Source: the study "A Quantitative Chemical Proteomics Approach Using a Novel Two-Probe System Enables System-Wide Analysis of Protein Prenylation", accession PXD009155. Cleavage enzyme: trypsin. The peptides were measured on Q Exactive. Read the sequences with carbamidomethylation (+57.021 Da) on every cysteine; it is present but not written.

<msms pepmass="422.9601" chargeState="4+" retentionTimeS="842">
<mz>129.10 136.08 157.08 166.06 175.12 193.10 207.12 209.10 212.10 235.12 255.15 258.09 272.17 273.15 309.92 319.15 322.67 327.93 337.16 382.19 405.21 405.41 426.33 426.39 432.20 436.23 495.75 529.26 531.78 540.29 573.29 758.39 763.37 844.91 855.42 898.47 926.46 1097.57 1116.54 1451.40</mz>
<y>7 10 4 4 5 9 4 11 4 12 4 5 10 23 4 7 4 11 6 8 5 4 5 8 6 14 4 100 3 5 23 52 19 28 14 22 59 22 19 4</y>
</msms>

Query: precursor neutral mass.
That works out to 1687.811 Da: (m/z − 1.00728) × 4.

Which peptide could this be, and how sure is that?
HAQVHAGGPAPHPCPR
Conf.: confident, 99%

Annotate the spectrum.
m/z 175.12: y1
m/z 272.17: y2
m/z 432.20: y3
m/z 529.26: y4
m/z 763.37: y6
m/z 382.19: y6(2+)
m/z 1116.54: y11
m/z 209.10: b2
m/z 337.16: b3
m/z 436.23: b4
m/z 573.29: b5
m/z 322.67: b6(2+)
m/z 855.42: b9
m/z 926.46: b10
m/z 255.15: y2-NH3
m/z 319.15: b3-H2O
m/z 898.47: a10
m/z 844.91: p(2+)
m/z 207.12: int. PH-CO
m/z 212.10: int. GGP
m/z 235.12: int. PH
m/z 258.09: int. PC

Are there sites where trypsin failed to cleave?
Count: 0.

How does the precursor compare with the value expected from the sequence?
Expected m/z 422.9601; deviation 0.0 ppm.

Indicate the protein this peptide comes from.
Zinc finger protein 579 (ZNF579, Q8NAF0, Homo sapiens), residues 430 to 445; number of other genes with the same peptide: 1.